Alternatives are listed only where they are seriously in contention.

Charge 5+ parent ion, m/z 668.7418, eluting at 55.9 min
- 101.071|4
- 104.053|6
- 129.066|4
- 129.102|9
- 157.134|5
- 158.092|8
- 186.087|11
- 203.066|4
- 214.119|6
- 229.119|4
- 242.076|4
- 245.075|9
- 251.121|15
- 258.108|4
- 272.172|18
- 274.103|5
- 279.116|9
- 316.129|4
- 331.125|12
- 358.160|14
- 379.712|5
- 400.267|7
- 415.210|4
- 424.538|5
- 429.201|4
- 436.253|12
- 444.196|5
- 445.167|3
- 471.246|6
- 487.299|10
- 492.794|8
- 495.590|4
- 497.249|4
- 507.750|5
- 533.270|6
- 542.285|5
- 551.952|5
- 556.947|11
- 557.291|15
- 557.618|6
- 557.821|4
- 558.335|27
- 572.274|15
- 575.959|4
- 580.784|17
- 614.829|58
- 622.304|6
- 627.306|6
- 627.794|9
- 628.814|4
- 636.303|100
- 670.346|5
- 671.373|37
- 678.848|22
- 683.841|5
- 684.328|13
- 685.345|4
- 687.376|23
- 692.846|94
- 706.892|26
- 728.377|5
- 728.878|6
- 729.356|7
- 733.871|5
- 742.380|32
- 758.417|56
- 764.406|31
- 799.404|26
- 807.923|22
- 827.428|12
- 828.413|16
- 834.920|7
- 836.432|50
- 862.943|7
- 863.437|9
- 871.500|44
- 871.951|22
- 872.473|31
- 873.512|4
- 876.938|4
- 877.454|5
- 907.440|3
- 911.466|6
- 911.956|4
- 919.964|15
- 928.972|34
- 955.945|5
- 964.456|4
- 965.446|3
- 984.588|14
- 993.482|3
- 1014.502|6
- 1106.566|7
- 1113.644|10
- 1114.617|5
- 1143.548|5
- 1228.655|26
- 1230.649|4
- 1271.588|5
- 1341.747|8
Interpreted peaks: 101.071 is Imm-Q, 104.053 is Imm-M, 129.066 is internal AG, 158.092 is y1-NH3, 186.087 is internal AN, 203.066 is internal SD, 214.119 is internal VN, 229.119 is internal ID, 245.075 is internal DE, 251.121 is a2, 258.108 is internal EQ, 272.172 is y2, 274.103 is internal SDA, 279.116 is b2, 316.129 is internal WE, 331.125 is internal AGSD, 358.160 is internal IDE, 379.712 is y7(2+), 400.267 is y3, 424.538 is b10(3+), 429.201 is internal AIDE, 436.253 is y8(2+), 471.246 is internal IDEI, 487.299 is y4, 492.794 is y9(2+), 507.750 is b8(2+), 533.270 is b13(3+), 556.947 is b14(3+), 558.335 is y5, 572.274 is b9(2+), 575.959 is b15(3+), 614.829 is y11(2+), 627.794 is b10-NH3(2+), 636.303 is b10(2+), 670.346 is y6-NH3, 671.373 is y12(2+), 683.841 is b11-H2O(2+), 684.328 is b11-NH3(2+), 687.376 is y6, 692.846 is b11(2+), 706.892 is y13(2+), 729.356 is b6, 733.871 is b12-NH3(2+), 742.380 is b12(2+), 758.417 is y7, 764.406 is y14(2+), 799.404 is b13(2+), 807.923 is y15(2+), 827.428 is y16-H2O(2+), 828.413 is b7, 834.920 is b14(2+), 836.432 is y16(2+), 862.943 is y17-H2O(2+), 863.437 is b15(2+), 871.500 is y8, 871.951 is y17(2+), 919.964 is y18-H2O(2+), 928.972 is y18(2+), 955.945 is b17-NH3(2+), 964.456 is b17(2+), 984.588 is y9, 1014.502 is b8, 1143.548 is b9, 1228.655 is y11, 1341.747 is y12
Call: MFKANHVWEQLVNAGSDAIDEIIAEASKPR
Confidence in the match: 99%
PTMs: none; Molecular formula: C147H231N41O46S; Precursor mass error: +0.3 ppm; Explained intensity: 82%; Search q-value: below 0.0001; From protein: Vitamin B12-dependent ribonucleotide reductase (Amuc_1970, B2UNR7)

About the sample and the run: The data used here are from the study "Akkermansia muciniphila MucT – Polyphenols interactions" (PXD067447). The biological source of the sample is Akkermansia muciniphila ATCC BAA-835. Conditions of this sample: strain: MucT (ATCC BAA-835); material: cells; medium: basal medium; treatment: vehicle control; time: 12 h. The digesting enzyme was trypsin. Setup: Orbitrap Exploris 480, HCD.